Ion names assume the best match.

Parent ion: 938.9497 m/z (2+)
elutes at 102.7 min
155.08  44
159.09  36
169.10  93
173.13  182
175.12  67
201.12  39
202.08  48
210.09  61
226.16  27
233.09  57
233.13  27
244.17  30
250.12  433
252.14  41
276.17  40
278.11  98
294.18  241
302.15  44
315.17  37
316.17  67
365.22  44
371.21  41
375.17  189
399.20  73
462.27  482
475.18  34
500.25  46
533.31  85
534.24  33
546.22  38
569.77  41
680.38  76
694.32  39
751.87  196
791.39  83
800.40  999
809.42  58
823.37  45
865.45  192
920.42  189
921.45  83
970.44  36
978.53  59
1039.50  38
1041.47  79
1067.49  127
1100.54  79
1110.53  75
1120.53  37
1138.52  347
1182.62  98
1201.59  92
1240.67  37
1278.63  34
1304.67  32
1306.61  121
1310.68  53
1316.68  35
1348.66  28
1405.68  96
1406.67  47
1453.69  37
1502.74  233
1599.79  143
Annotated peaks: 800.40: y(14)++; 462.27: y(4); 250.12: a(2); 294.18: y(2); 1502.74: y(13); 751.87: y(13)++; 375.17: b(3); 1599.79: y(14); 278.11: b(2); 1405.68: y(12); 169.10: int AP; 1201.59: y(10); 533.31: y(5); 791.39: y(14)-H2O++; 1100.54: y(9); 680.38: y(6); 399.20: int PPGF; 316.17: int FAP; 809.42: y(7); 500.25: int PPGFT; 302.15: int PGF; 365.22: y(3); 155.08: int PG; 252.14: int PPG; 276.17: y(2)-H2O; 694.32: int PGFTYQ; 1348.66: y(11)
Rank 1: NYPPGFTYQEFAPAFK (99%)
Chemical formula: C92H121N19O24
Theoretical neutral mass: 1875.8832 Da
Error: +0.9 ppm
Share of listed intensity explained: 61%
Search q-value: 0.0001
Protein: Putative alpha-L-fucosidase (BmFucA, A0A8D5Y487)
Residues: 92-107
Residues the ladder does not order: N1-Y2, Y8-Q9, F15-K16

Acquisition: Organism: Bombyx mori. Conditions of this sample: material: whole animal; time: pupa, day 3 post-pupation; stage: pupa. Peptides were generated by digestion with trypsin. Fragmentation by HCD; spectra measured on Orbitrap Exploris 480.